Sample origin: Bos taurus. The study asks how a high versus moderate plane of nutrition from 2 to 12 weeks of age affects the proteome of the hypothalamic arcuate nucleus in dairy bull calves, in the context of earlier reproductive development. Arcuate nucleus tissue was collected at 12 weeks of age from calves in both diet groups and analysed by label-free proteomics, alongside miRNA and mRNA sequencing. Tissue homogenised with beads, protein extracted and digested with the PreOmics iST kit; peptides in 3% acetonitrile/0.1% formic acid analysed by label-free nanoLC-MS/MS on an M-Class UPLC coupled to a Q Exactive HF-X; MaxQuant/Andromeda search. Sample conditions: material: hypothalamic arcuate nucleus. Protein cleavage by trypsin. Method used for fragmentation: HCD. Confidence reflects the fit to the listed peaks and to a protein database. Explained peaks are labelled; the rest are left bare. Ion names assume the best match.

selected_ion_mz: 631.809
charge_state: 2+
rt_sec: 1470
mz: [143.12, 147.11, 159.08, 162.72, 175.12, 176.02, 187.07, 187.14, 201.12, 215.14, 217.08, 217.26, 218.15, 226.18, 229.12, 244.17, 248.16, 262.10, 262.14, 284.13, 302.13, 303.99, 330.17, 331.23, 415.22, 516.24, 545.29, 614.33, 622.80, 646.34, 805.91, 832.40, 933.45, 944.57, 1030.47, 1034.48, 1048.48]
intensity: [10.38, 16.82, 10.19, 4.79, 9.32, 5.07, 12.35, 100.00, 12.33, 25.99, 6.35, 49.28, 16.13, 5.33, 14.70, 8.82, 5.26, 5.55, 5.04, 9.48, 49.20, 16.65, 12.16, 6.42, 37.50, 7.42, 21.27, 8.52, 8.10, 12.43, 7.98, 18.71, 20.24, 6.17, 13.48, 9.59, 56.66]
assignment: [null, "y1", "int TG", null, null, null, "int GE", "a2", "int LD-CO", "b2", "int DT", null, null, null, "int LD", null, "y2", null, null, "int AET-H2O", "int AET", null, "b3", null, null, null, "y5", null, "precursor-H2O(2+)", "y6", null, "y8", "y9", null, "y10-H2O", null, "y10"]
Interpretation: TLDTGETPAETK
Match confidence: 0.99
Other candidates: n/a
Intensity explained: 66% | Bonds covered: 7 of 11 | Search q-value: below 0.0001 | Source protein: CCR4-NOT transcription complex subunit 11 (CNOT11, E1BHL0) | Species: Bos taurus